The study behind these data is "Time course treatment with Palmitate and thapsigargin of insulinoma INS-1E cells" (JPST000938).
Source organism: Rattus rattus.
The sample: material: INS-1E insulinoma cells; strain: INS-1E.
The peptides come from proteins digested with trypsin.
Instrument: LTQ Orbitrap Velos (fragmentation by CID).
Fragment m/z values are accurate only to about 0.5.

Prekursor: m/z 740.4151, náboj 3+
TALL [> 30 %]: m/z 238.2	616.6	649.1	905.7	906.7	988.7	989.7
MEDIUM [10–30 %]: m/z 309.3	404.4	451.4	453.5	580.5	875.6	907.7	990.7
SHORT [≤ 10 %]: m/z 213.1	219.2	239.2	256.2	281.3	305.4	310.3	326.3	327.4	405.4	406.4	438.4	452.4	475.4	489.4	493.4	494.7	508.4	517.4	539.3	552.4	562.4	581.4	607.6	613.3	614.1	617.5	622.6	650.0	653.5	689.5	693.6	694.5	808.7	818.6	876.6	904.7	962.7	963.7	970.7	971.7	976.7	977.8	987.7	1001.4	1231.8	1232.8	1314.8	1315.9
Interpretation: (+304.21)-TSPVEGLPGTAPDLEK(+304.21)
Probability correct: 99%
Molecular formula: C84[13C]14H163N23[15N]2O32 | Calculated monoisotopic mass: 2218.2306 Da | Bonds covered: 12 of 15 | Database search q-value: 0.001 | From protein: Plasma membrane calcium-transporting ATPase 2 (Atp2b2, P11506) | Order not fixed by the main ion series: P3-V4, P8-T10
Peaks accounted for:
- 406.4: b1
- 451.4: y1
- 452.4: y1 iso1
- 453.5: y5^2
- 475.4: b2-H2O
- 493.4: b2
- 580.5: y2
- 581.4: y2 iso1
- 607.6: y9-H2O^2
- 616.6: y9^2
- 622.6: b10^2
- 649.1: b11-H2O^2
- 689.5: b4
- 693.6: y3
- 694.5: y3 iso1
- 808.7: y4
- 818.6: b5
- 875.6: b6
- 876.6: b6 iso1
- 905.7: y5
- 906.7: y5 iso1
- 970.7: b7-H2O
- 976.7: y6
- 977.8: y6 iso1
- 988.7: b7
- 989.7: b7 iso1
- 1231.8: y9
- 1232.8: y9 iso1
- 1314.8: b11
- 1315.9: b11 iso1